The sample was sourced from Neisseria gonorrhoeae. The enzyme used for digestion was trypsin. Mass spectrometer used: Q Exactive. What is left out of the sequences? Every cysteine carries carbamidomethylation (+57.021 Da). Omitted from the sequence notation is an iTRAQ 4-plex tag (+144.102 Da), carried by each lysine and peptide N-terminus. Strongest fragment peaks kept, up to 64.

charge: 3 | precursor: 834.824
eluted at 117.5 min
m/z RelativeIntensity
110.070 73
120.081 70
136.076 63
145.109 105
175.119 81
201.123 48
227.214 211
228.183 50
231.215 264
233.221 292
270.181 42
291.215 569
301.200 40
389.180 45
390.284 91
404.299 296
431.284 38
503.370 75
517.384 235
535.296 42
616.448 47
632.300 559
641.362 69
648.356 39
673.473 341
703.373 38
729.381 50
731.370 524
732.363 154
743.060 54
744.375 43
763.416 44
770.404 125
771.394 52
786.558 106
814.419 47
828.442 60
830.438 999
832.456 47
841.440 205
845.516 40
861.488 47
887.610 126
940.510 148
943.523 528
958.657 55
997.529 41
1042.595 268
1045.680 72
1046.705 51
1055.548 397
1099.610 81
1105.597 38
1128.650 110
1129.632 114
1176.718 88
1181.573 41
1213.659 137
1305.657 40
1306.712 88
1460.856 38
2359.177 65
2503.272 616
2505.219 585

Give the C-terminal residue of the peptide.
Lysine, symbol K.

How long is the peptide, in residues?
Its length is 23 residues.

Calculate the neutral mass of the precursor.
With 1.00728 as the proton mass, (m/z − 1.00728) × 3 = 2501.450 Da.

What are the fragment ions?
intact tag 145.109 | int(LVG) 270.181 | y1 291.215 | y2 404.299 | y3 517.384 | y4 616.448 | b5 632.300 | y5 673.473 | a6 703.373 | b6 731.370 | y6 786.558 | b7 830.438 | y7 887.610 | b8 943.523 | b9 1042.595 | y9 1045.680 | b10 1099.610 | y10 1176.718 | b12 1213.659 | y14 1460.856

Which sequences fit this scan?
1) AEATDVVLVGGGIMSATLGVLLK [90%]

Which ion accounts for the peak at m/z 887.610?
m/z 887.610 is labelled y7, which refers to the last 7 residues (TLGVLLK), charge 1+.

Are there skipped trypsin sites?
Zero missed sites.

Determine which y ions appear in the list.
y1, y2, y3, y4, y5, y6, y7, y9, y10 and y14.

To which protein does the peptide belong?
Probable malate:quinone oxidoreductase (mqo, Q5F5E9), residues 2 to 24.